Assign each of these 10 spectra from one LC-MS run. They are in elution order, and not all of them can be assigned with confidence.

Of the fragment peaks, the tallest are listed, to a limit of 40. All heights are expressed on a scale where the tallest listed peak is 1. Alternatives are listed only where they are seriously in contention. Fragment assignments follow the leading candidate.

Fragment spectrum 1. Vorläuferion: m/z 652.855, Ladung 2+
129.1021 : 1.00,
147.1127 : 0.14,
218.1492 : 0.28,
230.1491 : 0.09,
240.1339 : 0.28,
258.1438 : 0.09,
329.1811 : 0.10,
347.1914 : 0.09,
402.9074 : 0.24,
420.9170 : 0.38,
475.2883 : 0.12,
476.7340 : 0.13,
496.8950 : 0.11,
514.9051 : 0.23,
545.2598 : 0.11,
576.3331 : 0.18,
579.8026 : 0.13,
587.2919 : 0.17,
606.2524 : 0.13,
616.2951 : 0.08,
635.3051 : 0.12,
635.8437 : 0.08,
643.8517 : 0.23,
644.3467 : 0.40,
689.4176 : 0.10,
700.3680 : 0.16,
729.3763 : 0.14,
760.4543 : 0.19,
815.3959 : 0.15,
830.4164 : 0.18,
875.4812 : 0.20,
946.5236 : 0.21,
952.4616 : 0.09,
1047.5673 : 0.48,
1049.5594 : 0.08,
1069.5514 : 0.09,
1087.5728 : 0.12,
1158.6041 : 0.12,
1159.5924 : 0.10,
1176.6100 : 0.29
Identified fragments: 147.1127 -> y1 | 218.1492 -> y2 | 347.1914 -> y3 | 475.2883 -> y4 | 576.3331 -> y5 | 689.4176 -> y6 | 760.4543 -> y7 | 875.4812 -> y8 | 946.5236 -> y9 | 1047.5673 -> y10 | 1176.6100 -> y11 | 258.1438 -> b2 | 545.2598 -> b5 | 616.2951 -> b6 | 729.3763 -> b7 | 830.4164 -> b8 | 1158.6041 -> b11 | 579.8026 -> b11^2+ | 129.1021 -> y1-18 | 329.1811 -> y3-18 | 1159.5924 -> y11-17 | 240.1339 -> b2-18 | 1069.5514 -> b10-18 | 230.1491 -> a2 | 643.8517 -> precursor-18^2+ | 644.3467 -> precursor-17^2+
Match: KETADAITKEAK (0.99)

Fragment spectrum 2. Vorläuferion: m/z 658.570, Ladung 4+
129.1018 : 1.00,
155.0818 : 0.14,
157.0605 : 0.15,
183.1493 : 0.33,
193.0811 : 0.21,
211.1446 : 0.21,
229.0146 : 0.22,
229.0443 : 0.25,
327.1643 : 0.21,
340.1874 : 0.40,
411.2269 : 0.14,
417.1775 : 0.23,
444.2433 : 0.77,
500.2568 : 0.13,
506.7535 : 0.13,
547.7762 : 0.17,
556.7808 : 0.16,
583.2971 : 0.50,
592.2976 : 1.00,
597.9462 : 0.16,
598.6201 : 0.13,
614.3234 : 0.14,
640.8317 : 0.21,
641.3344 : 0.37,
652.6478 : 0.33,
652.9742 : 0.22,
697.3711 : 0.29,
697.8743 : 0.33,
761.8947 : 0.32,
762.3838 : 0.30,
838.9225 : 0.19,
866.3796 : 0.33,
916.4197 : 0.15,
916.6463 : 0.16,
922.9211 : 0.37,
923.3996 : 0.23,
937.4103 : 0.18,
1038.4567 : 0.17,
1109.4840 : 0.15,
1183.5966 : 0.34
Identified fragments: 193.0811 -> y2 | 866.3796 -> y8 | 937.4103 -> y9 | 1038.4567 -> y10 | 1109.4840 -> y11 | 129.1018 -> b2^2+ | 556.7808 -> b10^2+ | 1183.5966 -> b11 | 592.2976 -> b11^2+ | 640.8317 -> b12^2+ | 697.3711 -> b13^2+ | 761.8947 -> b14^2+ | 547.7762 -> b10-18^2+ | 583.2971 -> b11-18^2+ | 838.9225 -> b16-18^2+ | 183.1493 -> int(PI-28) | 211.1446 -> int(PI) | 340.1874 -> int(PIE) | 697.8743 -> b13^2+ 13C
Match: KKPAEQAEETAPIEATATKEEEGSS (0.90)

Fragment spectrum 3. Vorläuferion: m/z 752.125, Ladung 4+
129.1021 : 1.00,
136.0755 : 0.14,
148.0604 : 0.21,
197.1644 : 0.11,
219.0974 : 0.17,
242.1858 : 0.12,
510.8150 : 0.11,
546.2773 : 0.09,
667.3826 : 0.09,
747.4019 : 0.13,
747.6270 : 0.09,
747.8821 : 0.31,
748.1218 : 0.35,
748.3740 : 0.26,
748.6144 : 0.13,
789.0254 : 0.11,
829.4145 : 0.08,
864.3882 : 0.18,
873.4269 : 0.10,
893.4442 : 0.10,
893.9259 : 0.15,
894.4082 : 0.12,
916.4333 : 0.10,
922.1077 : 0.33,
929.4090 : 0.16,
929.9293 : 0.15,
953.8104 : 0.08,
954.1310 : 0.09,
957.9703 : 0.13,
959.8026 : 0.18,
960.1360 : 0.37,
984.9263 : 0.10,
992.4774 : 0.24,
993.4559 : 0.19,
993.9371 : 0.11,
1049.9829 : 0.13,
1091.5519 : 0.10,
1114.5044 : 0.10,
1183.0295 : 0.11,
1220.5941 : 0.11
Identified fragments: 148.0604 -> y1 | 219.0974 -> y2 | 864.3882 -> y7 | 992.4774 -> y8 | 1091.5519 -> y9 | 546.2773 -> y9^2+ | 1220.5941 -> y10 | 929.4090 -> y15^2+ | 1049.9829 -> y17^2+ | 1114.5044 -> y18^2+ | 1183.0295 -> y19^2+ | 789.0254 -> y19^3+ | 922.1077 -> y23^3+ | 959.8026 -> y24^3+ | 242.1858 -> b2 | 510.8150 -> b9^2+ | 667.3826 -> b12^2+ | 747.4019 -> b13^2+ | 893.4442 -> b15^2+ | 957.9703 -> b16^2+ | 984.9263 -> y16-17^2+ | 747.6270 -> precursor-18^4+ | 136.0755 -> Imm-Y | 747.8821 -> precursor-18^4+ 13C | 960.1360 -> y24^3+ 13C
Match: KLTGIKHELQANC(+57.02)YEEVKDRC(+57.02)TLAE (0.99)

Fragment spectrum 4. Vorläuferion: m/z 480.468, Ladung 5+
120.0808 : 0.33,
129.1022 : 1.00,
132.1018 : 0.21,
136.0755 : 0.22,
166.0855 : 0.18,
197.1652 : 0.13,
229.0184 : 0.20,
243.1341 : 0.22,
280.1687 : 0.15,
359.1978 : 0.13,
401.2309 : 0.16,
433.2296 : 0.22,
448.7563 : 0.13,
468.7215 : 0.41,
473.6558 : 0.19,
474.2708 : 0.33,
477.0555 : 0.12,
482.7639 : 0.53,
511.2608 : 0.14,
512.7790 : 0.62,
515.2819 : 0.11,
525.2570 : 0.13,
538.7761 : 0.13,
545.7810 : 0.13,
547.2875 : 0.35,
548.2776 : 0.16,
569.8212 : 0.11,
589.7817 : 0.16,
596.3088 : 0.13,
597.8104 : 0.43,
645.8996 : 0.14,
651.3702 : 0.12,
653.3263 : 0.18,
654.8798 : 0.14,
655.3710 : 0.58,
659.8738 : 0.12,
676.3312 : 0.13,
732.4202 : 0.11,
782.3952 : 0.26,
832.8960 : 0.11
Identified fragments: 280.1687 -> y4^2+ | 401.2309 -> y6^2+ | 482.7639 -> y7^2+ | 547.2875 -> y8^2+ | 597.8104 -> y9^2+ | 538.7761 -> y8-17^2+ | 653.3263 -> y10-17^2+ | 477.0555 -> precursor-17^5+ | 136.0755 -> Imm-Y
Match: KVILHLKEDQTEYLEERRV (0.90)

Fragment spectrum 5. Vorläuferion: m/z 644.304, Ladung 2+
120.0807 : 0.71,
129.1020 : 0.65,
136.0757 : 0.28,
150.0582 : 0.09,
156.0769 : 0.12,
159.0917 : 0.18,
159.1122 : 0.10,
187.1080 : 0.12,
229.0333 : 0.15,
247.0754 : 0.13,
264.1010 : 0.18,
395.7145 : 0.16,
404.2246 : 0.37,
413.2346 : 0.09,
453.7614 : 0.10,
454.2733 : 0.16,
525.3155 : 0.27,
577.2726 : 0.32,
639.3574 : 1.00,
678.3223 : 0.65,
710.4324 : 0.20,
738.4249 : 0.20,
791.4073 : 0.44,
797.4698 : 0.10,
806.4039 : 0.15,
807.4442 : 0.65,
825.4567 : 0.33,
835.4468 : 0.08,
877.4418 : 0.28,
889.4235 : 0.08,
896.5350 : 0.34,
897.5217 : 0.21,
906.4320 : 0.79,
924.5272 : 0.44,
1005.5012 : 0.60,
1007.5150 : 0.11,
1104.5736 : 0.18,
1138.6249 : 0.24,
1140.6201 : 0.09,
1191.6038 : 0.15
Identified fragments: 150.0582 -> y1 | 264.1010 -> y2 | 806.4039 -> b7 | 877.4418 -> b8 | 247.0754 -> y2-17 | 120.0807 -> Imm-F | 136.0757 -> Imm-Y
Match: KNALESYAFNM (0.90)

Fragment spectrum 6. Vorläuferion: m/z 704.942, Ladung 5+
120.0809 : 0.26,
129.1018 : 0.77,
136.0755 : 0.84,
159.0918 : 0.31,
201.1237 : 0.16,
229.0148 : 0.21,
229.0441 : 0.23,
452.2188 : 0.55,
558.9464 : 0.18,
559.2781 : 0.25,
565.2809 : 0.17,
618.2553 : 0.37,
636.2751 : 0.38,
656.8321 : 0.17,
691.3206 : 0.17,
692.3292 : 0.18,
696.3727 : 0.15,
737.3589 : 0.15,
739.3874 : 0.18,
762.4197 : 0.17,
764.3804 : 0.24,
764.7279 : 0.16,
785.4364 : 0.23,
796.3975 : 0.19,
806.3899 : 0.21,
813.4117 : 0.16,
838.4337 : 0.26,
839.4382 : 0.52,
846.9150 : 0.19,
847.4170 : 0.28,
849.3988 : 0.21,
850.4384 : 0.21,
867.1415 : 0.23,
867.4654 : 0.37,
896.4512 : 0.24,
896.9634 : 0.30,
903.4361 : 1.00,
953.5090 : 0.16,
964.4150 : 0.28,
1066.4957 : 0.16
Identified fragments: 636.2751 -> y5 | 806.3899 -> y7 | 903.4361 -> y8 | 452.2188 -> y8^2+ | 1066.4957 -> y9 | 618.2553 -> b5 | 739.3874 -> b12^2+ | 796.3975 -> b13^2+ | 846.9150 -> b14^2+ | 896.4512 -> b15^2+ | 839.4382 -> y8-64 | 136.0755 -> Imm-Y | 847.4170 -> b14^2+ 13C
Match: KC(+57.02)DVDIRKDLYANTVLSGGTTM(+15.99)YPGIADRM(+15.99)Q (0.90)

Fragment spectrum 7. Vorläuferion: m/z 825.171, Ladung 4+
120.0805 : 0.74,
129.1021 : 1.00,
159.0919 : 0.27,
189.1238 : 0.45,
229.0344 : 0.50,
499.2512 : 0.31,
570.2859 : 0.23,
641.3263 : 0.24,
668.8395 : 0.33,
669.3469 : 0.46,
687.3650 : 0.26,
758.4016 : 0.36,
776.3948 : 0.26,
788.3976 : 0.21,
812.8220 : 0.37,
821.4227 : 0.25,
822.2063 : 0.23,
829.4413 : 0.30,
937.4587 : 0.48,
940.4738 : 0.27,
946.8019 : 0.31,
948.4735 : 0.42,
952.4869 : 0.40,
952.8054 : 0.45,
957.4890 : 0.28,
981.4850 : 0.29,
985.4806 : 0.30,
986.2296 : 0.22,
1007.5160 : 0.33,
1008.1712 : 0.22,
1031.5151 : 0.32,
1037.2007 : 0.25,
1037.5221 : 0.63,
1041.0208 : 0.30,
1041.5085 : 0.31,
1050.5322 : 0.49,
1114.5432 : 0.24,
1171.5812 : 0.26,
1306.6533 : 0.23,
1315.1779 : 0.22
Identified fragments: 189.1238 -> y2 | 687.3650 -> y7 | 758.4016 -> y8 | 829.4413 -> y9 | 957.4890 -> y10 | 981.4850 -> y18^2+ | 821.4227 -> y23^3+ | 937.4587 -> b8 | 1050.5322 -> b9 | 668.8395 -> b12^2+ | 1041.0208 -> b18^2+ | 1114.5432 -> b19^2+ | 1037.2007 -> b28^3+ | 669.3469 -> y7-18 | 940.4738 -> y10-17 | 120.0805 -> Imm-F | 159.0919 -> Imm-W
Match: KTFTTQETITNAETAKEWFLQAAKDPSAVA (0.90)

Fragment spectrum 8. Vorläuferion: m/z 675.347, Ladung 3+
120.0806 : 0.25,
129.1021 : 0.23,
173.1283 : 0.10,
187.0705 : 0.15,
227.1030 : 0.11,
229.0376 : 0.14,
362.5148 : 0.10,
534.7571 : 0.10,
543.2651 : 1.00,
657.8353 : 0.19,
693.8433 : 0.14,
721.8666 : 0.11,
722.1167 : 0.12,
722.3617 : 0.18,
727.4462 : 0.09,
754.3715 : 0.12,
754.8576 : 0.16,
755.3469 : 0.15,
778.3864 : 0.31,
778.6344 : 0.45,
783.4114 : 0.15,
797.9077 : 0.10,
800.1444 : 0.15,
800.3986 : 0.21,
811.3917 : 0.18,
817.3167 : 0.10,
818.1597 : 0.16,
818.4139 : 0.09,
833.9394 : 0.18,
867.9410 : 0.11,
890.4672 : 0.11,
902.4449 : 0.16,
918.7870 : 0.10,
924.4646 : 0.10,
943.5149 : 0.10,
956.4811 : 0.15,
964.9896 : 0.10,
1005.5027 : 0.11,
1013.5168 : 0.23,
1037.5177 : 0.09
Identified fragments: 754.8576 -> b14^2+ | 811.3917 -> b15^2+ | 867.9410 -> b16^2+ | 227.1030 -> b2-17 | 902.4449 -> b17-18^2+ | 120.0806 -> Imm-F
Match: KDITSDTSGDFRNALLSLA (0.60)

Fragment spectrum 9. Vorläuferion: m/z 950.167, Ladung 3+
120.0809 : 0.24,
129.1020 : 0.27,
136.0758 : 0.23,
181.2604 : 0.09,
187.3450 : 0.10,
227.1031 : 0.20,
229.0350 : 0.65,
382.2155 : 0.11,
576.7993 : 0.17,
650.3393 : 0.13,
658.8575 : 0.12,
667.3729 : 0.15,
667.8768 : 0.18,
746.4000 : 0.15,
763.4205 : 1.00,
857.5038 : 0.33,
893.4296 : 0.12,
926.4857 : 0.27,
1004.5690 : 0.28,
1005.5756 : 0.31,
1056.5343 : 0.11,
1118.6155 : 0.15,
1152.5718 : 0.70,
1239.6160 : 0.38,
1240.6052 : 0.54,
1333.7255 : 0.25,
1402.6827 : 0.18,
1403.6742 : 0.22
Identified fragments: 763.4205 -> y7 | 382.2155 -> y7^2+ | 926.4857 -> y8 | 1152.5718 -> y10 | 576.7993 -> y10^2+ | 1239.6160 -> y11 | 1402.6827 -> y12 | 857.5038 -> b8 | 1004.5690 -> b9 | 1333.7255 -> b12 | 667.3729 -> b12^2+ | 746.4000 -> y7-17 | 658.8575 -> b12-17^2+ | 227.1031 -> int(PE) | 120.0809 -> Imm-F | 136.0758 -> Imm-Y | 667.8768 -> b12^2+ 13C | 1005.5756 -> b9 13C | 1403.6742 -> y12 13C
Match: KSTLINSLFLTDLYSPEYPGPSHRI (0.90)

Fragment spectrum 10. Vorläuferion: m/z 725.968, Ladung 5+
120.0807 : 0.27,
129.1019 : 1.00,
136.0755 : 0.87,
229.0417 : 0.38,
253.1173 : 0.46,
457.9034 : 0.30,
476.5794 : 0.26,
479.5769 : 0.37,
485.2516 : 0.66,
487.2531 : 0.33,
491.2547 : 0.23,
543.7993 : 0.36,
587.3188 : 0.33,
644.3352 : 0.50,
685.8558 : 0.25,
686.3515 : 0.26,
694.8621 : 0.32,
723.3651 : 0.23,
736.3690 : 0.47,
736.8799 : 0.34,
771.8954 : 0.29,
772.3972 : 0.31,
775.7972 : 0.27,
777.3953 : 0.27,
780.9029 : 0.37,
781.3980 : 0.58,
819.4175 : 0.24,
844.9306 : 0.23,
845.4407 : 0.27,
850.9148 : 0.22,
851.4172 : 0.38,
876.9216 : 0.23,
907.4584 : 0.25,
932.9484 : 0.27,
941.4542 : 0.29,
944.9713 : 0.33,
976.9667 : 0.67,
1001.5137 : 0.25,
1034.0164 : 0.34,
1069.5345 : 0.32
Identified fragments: 253.1173 -> y2 | 876.9216 -> y14^2+ | 941.4542 -> y15^2+ | 976.9667 -> y16^2+ | 487.2531 -> b8^2+ | 543.7993 -> b9^2+ | 587.3188 -> b10^2+ | 644.3352 -> b11^2+ | 694.8621 -> b12^2+ | 780.9029 -> b14^2+ | 844.9306 -> y14-64^2+ | 932.9484 -> y15-17^2+ | 944.9713 -> y16-64^2+ | 685.8558 -> b12-18^2+ | 686.3515 -> b12-17^2+ | 736.3690 -> b13-18^2+ | 736.8799 -> b13-17^2+ | 771.8954 -> b14-18^2+ | 772.3972 -> b14-17^2+ | 120.0807 -> Imm-F | 136.0755 -> Imm-Y | 781.3980 -> b14^2+ 13C
Match: KVQRAVC(+57.02)MLSNTTAIAEAWARLDHKFDLM(+15.99)YA (0.90)

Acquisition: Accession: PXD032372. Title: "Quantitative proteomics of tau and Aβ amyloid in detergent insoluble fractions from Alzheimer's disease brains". Source organism: Homo sapiens. Recorded for this sample: material: frontal cortex; clinical group: Alzheimer's disease. The protease used was Lys-N. Peptides were fragmented with HCD and the spectra were recorded on Orbitrap Eclipse.